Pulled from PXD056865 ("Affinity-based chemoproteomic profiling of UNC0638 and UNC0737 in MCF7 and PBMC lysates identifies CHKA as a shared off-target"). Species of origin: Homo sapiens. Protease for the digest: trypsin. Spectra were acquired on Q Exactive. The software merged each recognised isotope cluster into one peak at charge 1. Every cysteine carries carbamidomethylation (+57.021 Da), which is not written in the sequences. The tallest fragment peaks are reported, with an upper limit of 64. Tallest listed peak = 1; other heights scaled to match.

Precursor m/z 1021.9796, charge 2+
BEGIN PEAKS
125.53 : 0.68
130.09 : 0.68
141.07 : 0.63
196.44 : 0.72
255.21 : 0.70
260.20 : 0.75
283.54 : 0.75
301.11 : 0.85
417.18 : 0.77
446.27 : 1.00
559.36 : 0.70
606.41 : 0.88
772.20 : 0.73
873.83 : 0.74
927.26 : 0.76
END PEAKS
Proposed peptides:
#1 ENGIQDMEQFYELWLK | highly likely
Molecular formula: C93H135N21O29S | Calculated mass: 2041.9455 Da | Intensity explained: 35% | Bond coverage: 4 of 15 | Species: Homo sapiens | Stretches of unproven order: E1-G3, I4-E12, L15-K16
Fragment matches: 446.27 -> y3, 301.11 -> b3, 260.20 -> y2, 559.36 -> y4, 130.09 -> y1-NH3